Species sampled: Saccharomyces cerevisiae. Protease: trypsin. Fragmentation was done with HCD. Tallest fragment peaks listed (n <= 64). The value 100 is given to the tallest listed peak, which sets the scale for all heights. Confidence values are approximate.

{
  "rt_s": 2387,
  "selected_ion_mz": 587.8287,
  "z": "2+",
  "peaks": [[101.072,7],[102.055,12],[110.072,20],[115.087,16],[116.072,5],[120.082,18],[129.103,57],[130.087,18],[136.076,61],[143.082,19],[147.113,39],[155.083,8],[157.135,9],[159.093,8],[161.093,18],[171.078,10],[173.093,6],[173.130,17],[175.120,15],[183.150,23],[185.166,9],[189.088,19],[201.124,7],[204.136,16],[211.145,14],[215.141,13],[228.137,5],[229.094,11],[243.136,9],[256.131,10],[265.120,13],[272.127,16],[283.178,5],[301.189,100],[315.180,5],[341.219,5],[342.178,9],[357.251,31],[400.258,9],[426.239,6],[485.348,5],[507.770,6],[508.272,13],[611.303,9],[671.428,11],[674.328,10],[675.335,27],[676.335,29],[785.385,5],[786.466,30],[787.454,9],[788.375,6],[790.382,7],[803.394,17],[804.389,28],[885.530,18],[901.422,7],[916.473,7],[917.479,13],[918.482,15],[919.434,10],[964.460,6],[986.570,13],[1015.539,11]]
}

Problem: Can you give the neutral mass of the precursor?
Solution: Neutral mass = 2 × (m/z − 1.00728) = 1173.643 Da.

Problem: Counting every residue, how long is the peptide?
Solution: Residues: 10.

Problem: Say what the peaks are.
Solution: y1 at 147.113, y3 at 357.251, y4 at 485.348, y5 at 671.428, y7 at 885.530, y8 at 986.570, b2 at 189.088, y1-H2O at 129.103, y1-NH3 at 130.087, b2-H2O at 171.078, b3-H2O at 272.127, a2 at 161.093, immonium W at 159.093

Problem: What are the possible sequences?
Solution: TSTVDWKPIK 99%

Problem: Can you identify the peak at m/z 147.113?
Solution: m/z 147.113 represents y1, namely the last residue (K), charge 1+.